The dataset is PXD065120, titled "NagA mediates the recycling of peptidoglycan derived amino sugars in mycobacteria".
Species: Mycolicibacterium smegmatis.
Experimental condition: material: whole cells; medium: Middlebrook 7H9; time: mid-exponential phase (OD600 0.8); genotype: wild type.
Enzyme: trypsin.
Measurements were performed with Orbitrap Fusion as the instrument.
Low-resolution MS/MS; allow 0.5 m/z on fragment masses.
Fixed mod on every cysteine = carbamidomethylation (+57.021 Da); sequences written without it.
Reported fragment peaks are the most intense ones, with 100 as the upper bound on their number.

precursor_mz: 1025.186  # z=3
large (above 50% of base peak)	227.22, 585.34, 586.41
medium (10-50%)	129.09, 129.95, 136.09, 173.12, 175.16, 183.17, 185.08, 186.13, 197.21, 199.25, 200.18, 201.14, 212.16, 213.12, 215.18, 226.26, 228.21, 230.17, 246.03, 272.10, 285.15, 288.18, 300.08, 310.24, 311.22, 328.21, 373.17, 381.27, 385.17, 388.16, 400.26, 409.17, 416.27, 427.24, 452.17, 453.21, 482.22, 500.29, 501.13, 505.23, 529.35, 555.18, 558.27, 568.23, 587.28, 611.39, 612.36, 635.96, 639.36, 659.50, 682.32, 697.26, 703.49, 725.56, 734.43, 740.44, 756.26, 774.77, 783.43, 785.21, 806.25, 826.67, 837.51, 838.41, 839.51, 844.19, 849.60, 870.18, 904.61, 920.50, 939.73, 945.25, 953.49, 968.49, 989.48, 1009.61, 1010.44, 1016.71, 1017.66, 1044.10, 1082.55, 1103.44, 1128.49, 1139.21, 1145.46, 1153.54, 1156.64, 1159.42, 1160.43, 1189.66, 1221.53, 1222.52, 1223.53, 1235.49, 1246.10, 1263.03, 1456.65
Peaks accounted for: y1 at 175.16, y5 at 585.34, y7 at 837.51, y9 at 1009.61, y9 2+ at 505.23, y11 at 1221.53, y11 2+ at 611.39, y19 2+ at 939.73, b2 at 227.22, b3 at 328.21, b4 at 427.24, b15 2+ at 734.43, y6-H2O at 682.32, b3-H2O at 310.24, b15-H2O 2+ at 725.56, a2 at 199.25, y5 13C at 586.41, y9 13C at 1010.44
ID: LLTVAAQTADIVGLTGGDGVPDGDHDPLAER, 90%
Chemical formula: C131H213N37O48
Monoisotopic mass: 3072.5364 Da
Intensity explained: 30%
Bonds covered: 10 of 30
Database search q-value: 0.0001
Order not fixed by the main ion series: A5-V12, G13-T15, G16-V20, P21-D22, G23-D24, H25-D26, P27-E30